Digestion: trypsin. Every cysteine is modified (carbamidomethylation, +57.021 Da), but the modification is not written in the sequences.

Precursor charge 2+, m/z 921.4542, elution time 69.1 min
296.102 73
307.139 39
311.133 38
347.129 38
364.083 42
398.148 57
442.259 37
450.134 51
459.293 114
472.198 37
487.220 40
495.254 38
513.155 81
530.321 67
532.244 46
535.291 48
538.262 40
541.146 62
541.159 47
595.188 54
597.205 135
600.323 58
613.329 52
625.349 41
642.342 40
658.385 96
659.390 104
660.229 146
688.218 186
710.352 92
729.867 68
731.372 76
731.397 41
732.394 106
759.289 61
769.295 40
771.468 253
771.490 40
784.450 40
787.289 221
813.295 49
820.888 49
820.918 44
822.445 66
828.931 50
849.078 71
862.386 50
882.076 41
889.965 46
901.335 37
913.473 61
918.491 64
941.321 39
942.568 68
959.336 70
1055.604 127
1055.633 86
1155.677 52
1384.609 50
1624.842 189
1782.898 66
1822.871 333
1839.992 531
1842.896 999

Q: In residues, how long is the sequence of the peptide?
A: Residues: 16.

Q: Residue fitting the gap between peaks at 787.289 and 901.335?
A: Subtraction gives 114.046, which matches the residue mass of asparagine (N) (114.043).

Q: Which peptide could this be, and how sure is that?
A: GCYCFVNGLLQAQLAK, probability 99%

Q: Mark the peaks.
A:
mz,ion
771.47,y7
787.29,b6
1624.84,y14
688.22,b5
660.23,a5
459.29,y4
658.39,y6
1055.63,y10
513.16,a4
530.32,y5
759.29,a6
541.16,b4
731.40,y13++
769.30,b6-H2O
941.32,b8-NH3
442.26,y4-NH3
901.34,b7

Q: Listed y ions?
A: y4, y5, y6, y7, y10, y13 and y14.

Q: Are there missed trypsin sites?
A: Count: 0.

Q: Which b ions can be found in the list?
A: b4, b5, b6 and b7.

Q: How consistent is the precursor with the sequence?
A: The calculated m/z comes out at 921.4555, for an error of -1.4 ppm.